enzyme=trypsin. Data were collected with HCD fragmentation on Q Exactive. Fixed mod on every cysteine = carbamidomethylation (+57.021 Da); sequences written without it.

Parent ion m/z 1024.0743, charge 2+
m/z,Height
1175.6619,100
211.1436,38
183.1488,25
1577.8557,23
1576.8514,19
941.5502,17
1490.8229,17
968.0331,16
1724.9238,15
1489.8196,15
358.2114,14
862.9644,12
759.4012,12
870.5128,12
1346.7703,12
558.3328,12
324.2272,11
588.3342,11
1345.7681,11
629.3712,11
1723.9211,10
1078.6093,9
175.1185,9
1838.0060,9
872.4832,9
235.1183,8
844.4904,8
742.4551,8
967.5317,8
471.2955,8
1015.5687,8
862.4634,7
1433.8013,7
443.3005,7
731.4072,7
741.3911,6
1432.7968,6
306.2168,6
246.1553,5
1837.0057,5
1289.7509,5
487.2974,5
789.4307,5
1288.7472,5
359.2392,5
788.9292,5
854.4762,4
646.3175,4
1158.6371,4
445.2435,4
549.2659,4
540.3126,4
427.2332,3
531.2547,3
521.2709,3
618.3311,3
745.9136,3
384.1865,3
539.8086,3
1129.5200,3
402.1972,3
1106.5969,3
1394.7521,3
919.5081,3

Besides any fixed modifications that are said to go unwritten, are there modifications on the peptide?
No, nothing to report.

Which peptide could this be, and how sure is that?
LPIFSGSGLPHAQLAAQIAR [confident, 99%]

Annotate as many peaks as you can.
175.1185 [y1+], 246.1553 [y2+], 359.2392 [y3+], 487.2974 [y4+], 629.3712 [y6+], 742.4551 [y7+], 870.5128 [y8+], 941.5502 [y9+], 1078.6093 [y10+], 539.8086 [y10++], 1175.6619 [y11+], 588.3342 [y11++], 1288.7472 [y12+], 1345.7681 [y13+], 1432.7968 [y14+], 1576.8514 [y16+], 788.9292 [y16++], 1723.9211 [y17+], 862.4634 [y17++], 1837.0057 [y18+], 967.5317 [y19++], 211.1436 [b2+], 324.2272 [b3+], 471.2955 [b4+], 558.3328 [b5+], 759.4012 [b8+], 872.4832 [b9+], 1106.5969 [b11+], 1489.8196 [b15+], 1158.6371 [y11-NH3+], 306.2168 [b3-H2O+], 540.3126 [b5-H2O+], 741.3911 [b8-H2O+], 854.4762 [b9-H2O+], 183.1488 [a2+], 443.3005 [a4+], 731.4072 [a8+], 844.4904 [a9+], 1015.5687 [precursor-NH3++], 235.1183 [int PH], 358.2114 [int PIF], 445.2435 [int PIFS], 618.3311 [int PHAQLA], 789.4307 [y16++ 13C], 862.9644 [y17++ 13C], 968.0331 [y19++ 13C], 1289.7509 [y12+ 13C], 1346.7703 [y13+ 13C], 1433.8013 [y14+ 13C], 1490.8229 [b15+ 13C], 1577.8557 [y16+ 13C], 1724.9238 [y17+ 13C], 1838.0060 [y18+ 13C]

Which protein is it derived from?
V-type ATP synthase beta chain (atpB, A3DHP1, Acetivibrio thermocellus), residues 147 to 166 (other genes whose proteins hold it: 2).